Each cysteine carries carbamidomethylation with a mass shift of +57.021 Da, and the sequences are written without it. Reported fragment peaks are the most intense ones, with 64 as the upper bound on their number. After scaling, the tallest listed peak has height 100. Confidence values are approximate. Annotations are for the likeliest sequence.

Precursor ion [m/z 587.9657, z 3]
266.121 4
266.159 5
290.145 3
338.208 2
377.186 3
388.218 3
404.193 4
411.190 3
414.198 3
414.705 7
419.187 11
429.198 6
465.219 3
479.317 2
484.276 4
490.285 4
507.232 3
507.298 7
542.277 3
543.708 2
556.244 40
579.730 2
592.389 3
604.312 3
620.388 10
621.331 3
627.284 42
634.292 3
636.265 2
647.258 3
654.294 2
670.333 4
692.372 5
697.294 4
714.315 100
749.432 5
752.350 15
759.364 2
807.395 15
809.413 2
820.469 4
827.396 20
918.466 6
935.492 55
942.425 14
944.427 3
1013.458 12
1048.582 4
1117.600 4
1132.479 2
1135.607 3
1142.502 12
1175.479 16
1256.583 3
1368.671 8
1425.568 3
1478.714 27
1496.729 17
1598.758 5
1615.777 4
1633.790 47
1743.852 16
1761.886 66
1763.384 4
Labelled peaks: {"266.159": "b2", "290.145": "y2", "377.186": "b3-NH3", "414.198": "y7++", "419.187": "y3", "429.198": "LEAD internal", "484.276": "QLLE internal", "507.232": "y9++", "507.298": "b4", "556.244": "y4", "592.389": "a5", "620.388": "b5", "627.284": "y5", "697.294": "y6-NH3", "714.315": "y6", "749.432": "b6", "820.469": "b7", "827.396": "y7", "918.466": "b8-NH3", "935.492": "b8", "942.425": "y8", "1013.458": "y9", "1048.582": "b9", "1117.600": "b10-H2O", "1135.607": "b10", "1142.502": "y10", "1368.671": "y12", "1478.714": "y13-H2O", "1496.729": "y13", "1615.777": "y14-H2O", "1633.790": "y14", "1761.886": "precursor"}
Suggested sequence: KHQLLEADISAHEDR
Assignment confidence: very high
Other possibilities: none in contention
Mods: none
Theoretical neutral mass: 1760.8806 Da
Intensity explained: 78%
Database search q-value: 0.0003
Protein: Spectrin alpha chain, non-erythrocytic 1 (Sptan1, P16546)
Taxon: Mus musculus

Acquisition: The specimen is from Mus musculus. Recorded for this sample: material: sperm from caudal epididymis; time: 8 weeks old; multiplexed genotypes: Tmem232 knockout and wild type. Protein digestion was performed with trypsin. MS used: timsTOF Pro. Where isotope peaks gave a fragment's charge, it was converted to its singly charged m/z.